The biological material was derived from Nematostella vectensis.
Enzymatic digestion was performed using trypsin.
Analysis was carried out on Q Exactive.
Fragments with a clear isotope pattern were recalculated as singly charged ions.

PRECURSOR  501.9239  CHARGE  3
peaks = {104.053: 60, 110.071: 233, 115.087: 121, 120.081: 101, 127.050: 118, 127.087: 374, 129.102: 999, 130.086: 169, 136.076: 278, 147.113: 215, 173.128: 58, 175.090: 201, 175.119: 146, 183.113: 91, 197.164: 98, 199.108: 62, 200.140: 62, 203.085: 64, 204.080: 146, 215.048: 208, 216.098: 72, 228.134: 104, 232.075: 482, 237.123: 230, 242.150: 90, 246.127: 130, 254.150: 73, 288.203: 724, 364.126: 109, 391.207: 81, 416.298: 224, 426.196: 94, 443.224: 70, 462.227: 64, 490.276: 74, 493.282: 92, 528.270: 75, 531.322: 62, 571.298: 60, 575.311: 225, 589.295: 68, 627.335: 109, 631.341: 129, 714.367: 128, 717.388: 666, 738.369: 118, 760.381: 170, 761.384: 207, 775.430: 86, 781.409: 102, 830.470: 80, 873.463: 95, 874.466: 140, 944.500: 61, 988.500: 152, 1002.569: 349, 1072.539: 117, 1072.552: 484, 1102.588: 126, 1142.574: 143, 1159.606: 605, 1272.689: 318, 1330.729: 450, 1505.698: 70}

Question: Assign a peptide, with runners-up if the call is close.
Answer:
#1 AC(+57.02)IGGTNIGEDIRK 99%

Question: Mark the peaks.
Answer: y1-H2O at 129.102, y1-NH3 at 130.086, y1 at 147.113, y3-NH3²⁺ at 200.140, a2 at 204.080, internal GGT at 216.098, internal IGG at 228.134, b2 at 232.075, y3 at 416.298, y4 at 531.322, y11-H2O²⁺ at 571.298, y6 at 717.388, y7 at 830.470, y10 at 1102.588, y11-NH3 at 1142.574, y11 at 1159.606, y12 at 1272.689

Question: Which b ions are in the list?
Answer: b2.

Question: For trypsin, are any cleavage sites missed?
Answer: 1 missed: after R13.

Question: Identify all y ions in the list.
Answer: y1, y3, y4, y6, y7, y10, y11 and y12.

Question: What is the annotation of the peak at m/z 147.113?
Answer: The m/z 147.113 peak is y1, meaning the last residue (K), charge 1+.